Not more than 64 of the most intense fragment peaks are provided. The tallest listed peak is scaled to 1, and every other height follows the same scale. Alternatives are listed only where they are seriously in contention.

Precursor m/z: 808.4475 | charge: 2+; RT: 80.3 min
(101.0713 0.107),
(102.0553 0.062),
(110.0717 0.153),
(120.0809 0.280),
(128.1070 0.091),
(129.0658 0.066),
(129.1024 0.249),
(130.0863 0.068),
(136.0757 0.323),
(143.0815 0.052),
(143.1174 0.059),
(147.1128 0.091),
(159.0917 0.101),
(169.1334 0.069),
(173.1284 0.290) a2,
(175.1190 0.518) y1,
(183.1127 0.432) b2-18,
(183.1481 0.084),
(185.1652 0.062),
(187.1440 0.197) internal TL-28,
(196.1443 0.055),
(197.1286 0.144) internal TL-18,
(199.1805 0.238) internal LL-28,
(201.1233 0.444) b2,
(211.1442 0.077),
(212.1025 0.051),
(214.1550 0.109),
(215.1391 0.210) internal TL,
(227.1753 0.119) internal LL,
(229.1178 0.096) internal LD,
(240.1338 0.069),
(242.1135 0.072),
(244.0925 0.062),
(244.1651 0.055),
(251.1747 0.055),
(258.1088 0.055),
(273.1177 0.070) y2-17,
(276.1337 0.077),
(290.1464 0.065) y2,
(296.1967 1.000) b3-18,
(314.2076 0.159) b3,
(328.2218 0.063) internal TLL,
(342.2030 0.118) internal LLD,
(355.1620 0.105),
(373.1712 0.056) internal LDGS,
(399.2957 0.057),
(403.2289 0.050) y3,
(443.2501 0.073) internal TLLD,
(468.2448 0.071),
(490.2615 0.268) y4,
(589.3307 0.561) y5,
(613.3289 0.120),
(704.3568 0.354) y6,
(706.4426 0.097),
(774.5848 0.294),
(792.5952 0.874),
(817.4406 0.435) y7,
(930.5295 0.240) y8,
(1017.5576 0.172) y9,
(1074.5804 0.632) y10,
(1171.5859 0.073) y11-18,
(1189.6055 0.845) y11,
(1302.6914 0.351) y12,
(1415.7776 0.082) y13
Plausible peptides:
1) VTLLDGSLLDVSIDR (99%)
Formula: C70H122N18O25
Precursor mass error: -1.5 ppm
Intensity explained: 66%
Neutral mass: 1614.880 Da

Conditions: Sampled organism(s): Drosophila melanogaster. The protease used was trypsin. Tandem mass spectra were obtained on Q Exactive by means of HCD fragmentation.